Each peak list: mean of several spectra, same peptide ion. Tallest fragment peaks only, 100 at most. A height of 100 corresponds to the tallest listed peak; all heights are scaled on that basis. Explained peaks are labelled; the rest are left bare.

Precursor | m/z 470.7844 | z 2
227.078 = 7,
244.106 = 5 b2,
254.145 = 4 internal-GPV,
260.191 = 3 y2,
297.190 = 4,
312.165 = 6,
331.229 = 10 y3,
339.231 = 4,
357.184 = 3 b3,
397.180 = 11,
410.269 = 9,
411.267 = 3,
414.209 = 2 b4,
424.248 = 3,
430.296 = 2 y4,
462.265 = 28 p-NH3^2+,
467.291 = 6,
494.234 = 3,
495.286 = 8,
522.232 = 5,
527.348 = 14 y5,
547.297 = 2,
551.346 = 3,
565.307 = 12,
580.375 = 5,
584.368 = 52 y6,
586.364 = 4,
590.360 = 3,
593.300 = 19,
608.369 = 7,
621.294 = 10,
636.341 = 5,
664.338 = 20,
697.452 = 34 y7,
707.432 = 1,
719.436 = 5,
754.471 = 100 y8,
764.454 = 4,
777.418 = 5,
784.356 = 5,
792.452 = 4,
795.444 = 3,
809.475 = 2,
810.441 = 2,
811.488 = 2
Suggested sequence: WGLGPVALK
Assignment confidence: near certain
Modifications: none | Monoisotopic mass: 939.5542 Da

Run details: organism=Zea mays. These are CID spectra.